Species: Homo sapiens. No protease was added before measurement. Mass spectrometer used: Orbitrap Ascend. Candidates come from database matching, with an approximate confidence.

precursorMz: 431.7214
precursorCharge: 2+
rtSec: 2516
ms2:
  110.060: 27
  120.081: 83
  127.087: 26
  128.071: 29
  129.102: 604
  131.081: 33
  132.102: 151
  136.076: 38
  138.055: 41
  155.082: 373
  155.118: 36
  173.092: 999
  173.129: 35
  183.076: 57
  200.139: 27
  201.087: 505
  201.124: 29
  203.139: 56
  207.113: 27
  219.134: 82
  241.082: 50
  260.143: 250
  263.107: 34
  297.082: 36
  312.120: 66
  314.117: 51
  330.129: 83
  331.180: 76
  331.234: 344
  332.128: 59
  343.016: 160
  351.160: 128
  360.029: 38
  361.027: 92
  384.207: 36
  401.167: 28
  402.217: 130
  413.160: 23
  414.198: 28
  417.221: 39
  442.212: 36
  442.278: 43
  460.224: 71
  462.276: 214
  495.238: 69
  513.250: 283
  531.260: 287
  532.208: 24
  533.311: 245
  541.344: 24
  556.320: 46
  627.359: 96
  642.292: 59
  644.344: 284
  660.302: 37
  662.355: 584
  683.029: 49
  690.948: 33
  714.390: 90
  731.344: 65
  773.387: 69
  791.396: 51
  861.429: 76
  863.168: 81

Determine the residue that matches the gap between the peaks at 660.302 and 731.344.
For a gap of 71.042, the match is alanine (A), with residue mass 71.037.

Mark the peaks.
132.102 -> y(1) +L; 203.139 -> y(2) +A; 331.234 -> y(3) +K; 462.276 -> y(4) +M; 533.311 -> y(5) +A; 662.355 -> y(6) +E; 791.396 -> y(7) +E; 201.087 -> b(2) +AE; 330.129 -> b(3) +E; 401.167 -> b(4) +A; 532.208 -> b(5) +M; 660.302 -> b(6) +K; 731.344 -> b(7) +A; 644.344 -> y(6)-18; 773.387 -> y(7)-18; 183.076 -> b(2)-18; 312.120 -> b(3)-18; 642.292 -> b(6)-18; 173.092 -> a(2); 200.139 -> internal-KA; 260.143 -> internal-MK; 314.117 -> internal-EAM-18; 331.180 -> internal-AMK; 332.128 -> internal-EAM; 402.217 -> internal-AMKA; 460.224 -> internal-EAMK

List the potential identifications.
AEEAMKAL [confident]

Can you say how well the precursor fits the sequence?
Computed m/z 431.7206, giving +1.9 ppm error.